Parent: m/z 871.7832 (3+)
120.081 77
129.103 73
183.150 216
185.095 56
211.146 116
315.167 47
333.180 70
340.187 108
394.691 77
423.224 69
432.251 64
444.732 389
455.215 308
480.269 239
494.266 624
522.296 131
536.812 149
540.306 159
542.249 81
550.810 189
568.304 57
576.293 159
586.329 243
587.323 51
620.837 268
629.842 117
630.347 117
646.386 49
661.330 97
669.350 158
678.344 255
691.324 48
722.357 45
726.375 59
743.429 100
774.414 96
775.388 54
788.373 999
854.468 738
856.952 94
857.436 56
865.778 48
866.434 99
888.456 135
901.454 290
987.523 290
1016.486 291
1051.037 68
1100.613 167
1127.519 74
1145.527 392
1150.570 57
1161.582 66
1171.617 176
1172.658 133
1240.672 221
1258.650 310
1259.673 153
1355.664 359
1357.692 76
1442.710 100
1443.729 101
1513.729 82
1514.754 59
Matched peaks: 183.150 [PI-CO internal]; 185.095 [SP internal]; 211.146 [PI internal]; 340.187 [PIE internal]; 394.691 [y6^2]; 444.732 [b8^2]; 455.215 [PIED internal]; 494.266 [b9^2]; 550.810 [b10^2]; 568.304 [PIEDL internal]; 576.293 [y4]; 586.329 [b11^2]; 620.837 [b12-H2O^2]; 629.842 [b12^2]; 630.347 [b12^2+i]; 661.330 [b6]; 678.344 [y11^2]; 691.324 [y5]; 774.414 [b7]; 788.373 [y6]; 856.952 [b16^2]; 865.778 [p-H2O^3]; 888.456 [b8]; 901.454 [y7]; 987.523 [b9]; 1016.486 [y8]; 1100.613 [b10]; 1127.519 [y9-H2O]; 1145.527 [y9]; 1240.672 [b12-H2O]; 1355.664 [y11]; 1442.710 [y12]; 1513.729 [y13]
Candidate sequences:
- LAAMHHLNVLASPIEDLPDNWTR 0.99
Mods: none | Molecular formula: C116H181N33O34S | Precursor mass error: +4.1 ppm | Matched intensity: 65% | Bond coverage: 13 of 22 | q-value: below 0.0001 | Neutral mass: 2612.328 Da | Residues the ladder does not order: L1-H6, P13-I14, N20-R23

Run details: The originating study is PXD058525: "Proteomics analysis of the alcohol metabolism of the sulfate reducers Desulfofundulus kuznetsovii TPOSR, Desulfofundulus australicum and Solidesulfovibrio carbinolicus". Sample details: material: cells; genotype: wild type; treatment: electron donor: ethanol; dose: 20 mM; medium: sulfate basal medium with cobalt and vitamin B12; time: mid-exponential phase. Peptides were produced with trypsin as the protease. The instrument in this experiment was Orbitrap Exploris 480; ions were fragmented by HCD.